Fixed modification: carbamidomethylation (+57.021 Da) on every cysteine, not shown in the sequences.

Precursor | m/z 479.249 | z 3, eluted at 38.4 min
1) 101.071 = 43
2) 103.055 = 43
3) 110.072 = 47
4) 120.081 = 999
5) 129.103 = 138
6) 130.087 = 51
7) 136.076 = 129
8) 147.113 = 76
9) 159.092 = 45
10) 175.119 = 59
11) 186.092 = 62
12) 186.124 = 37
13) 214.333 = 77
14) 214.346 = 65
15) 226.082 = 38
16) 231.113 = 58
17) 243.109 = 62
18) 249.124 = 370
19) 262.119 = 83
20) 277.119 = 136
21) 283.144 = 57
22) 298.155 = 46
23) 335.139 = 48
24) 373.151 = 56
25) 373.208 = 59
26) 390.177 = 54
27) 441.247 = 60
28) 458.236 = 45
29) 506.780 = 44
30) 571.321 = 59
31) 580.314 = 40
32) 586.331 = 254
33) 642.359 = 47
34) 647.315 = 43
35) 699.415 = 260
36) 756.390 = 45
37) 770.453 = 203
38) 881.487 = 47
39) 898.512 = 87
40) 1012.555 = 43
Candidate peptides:
- FEFNQALGRPEK (99%)
Modifications: none; Chemical formula: C65H98N18O19; Explained intensity: 74%; Precursor neutral mass: 1434.725 Da
Identified fragments: 101.071 immonium Q; 120.081 immonium F; 129.103 y1-H2O; 130.087 y1-NH3; 147.113 y1; 243.109 int(NQ); 249.124 a2; 262.119 int(FN); 277.119 b2; 373.208 y3; 390.177 int(FNQ); 441.247 y8-NH3++; 506.780 y9++; 580.314 y10++; 586.331 y5; 699.415 y6; 770.453 y7; 881.487 y8-NH3; 898.512 y8; 1012.555 y9

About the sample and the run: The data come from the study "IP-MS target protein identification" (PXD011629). Conditions of this sample: material: SDS-PAGE gel band of immunoprecipitate; treatment: immunoprecipitation with monoclonal antibody; extract: antibody pull-down, in-gel digest. Digested with trypsin. Ions fragmented via HCD.